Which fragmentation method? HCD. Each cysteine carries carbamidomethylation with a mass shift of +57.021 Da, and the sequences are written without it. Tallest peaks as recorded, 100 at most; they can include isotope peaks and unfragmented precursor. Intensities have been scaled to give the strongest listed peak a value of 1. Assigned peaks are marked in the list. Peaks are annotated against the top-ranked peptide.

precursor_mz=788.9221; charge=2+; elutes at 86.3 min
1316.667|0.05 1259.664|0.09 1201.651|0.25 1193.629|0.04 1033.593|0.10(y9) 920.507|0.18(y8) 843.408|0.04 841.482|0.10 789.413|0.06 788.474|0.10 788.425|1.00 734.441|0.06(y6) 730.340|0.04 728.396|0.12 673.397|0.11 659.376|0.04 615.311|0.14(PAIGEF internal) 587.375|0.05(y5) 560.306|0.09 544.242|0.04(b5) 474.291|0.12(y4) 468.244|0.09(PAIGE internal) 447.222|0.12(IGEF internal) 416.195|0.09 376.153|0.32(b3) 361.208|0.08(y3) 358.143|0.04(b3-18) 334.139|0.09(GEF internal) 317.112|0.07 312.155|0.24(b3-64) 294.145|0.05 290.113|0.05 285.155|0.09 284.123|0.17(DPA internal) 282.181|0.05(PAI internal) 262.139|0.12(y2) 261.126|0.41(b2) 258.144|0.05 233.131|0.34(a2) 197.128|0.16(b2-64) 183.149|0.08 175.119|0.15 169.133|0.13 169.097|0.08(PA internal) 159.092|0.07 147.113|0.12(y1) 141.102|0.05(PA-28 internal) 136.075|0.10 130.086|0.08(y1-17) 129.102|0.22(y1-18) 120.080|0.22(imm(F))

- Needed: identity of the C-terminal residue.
  Residue: lysine (K).

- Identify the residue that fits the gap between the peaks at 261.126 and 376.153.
  Taking the difference yields 115.027, in agreement with aspartate (D), residue mass 115.027.

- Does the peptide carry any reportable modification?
  Yes. To report: oxidation on M1.

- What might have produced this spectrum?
  M[+15.9949]LDPAIGEFILVDK
Estimated probability: 99%
Other contenders: none

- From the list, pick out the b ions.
  b2, b3 and b5.